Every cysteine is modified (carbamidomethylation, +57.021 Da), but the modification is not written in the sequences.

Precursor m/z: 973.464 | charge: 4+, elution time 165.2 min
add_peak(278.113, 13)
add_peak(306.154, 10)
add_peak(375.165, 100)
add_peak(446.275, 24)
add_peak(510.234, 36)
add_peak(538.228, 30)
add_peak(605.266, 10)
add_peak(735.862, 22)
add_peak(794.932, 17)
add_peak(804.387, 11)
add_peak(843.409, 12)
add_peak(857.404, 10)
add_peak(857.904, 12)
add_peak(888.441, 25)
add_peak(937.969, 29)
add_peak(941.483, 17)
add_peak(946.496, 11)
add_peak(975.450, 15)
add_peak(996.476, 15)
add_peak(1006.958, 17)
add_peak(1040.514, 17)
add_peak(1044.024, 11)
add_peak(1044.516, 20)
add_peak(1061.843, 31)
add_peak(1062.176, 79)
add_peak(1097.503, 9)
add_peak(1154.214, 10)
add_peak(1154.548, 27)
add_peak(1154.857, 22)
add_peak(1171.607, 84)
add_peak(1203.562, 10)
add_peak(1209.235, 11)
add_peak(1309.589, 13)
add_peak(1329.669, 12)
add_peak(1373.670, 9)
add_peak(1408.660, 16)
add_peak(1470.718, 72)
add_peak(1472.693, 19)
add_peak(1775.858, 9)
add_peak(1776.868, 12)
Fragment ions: 375.165 is internal PYN, 1171.607 is y10, 1062.176 is y29^3 M+1, 1470.718 is y13, 1061.843 is y29^3, 538.228 is internal PYNY, 937.969 is y17^2, 1154.548 is y31^3 M+1, 888.441 is y16^2, 446.275 is y3, 735.862 is y13^2, 1044.516 is y19^2 M+1, 996.476 is y27^3, 1309.589 is y24-17^2, 278.113 is internal YN, 1776.868 is y16 M+1, 804.387 is y14^2, 1044.024 is y19^2, 946.496 is y8, 306.154 is internal PAH, 1154.214 is y31^3, 605.266 is internal PAHPSD, 1775.858 is y16, 1373.670 is y12
Assignment: AVPYNYPVPVRDDGNM(ox)PDVPAHPSDPQGSNLEWLK
Conf.: very likely
Mods: oxidation on M16
Chemical formula: C173H256N46O55S
Organism: Danio rerio
Precursor neutral mass: 3889.827 Da
Residues the ladder does not order: A1-Y4, N5-Y6, P7-V8, P9-M16, P17-D18, P20-A21, S24-D25, P26-Q27, G28-E32, W33-K35

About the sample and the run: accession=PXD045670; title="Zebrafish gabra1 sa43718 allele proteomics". The sample was obtained from Danio rerio. The sample: material: whole brain homogenate. Digestion enzyme: trypsin. Mass spectrometer: Q Exactive.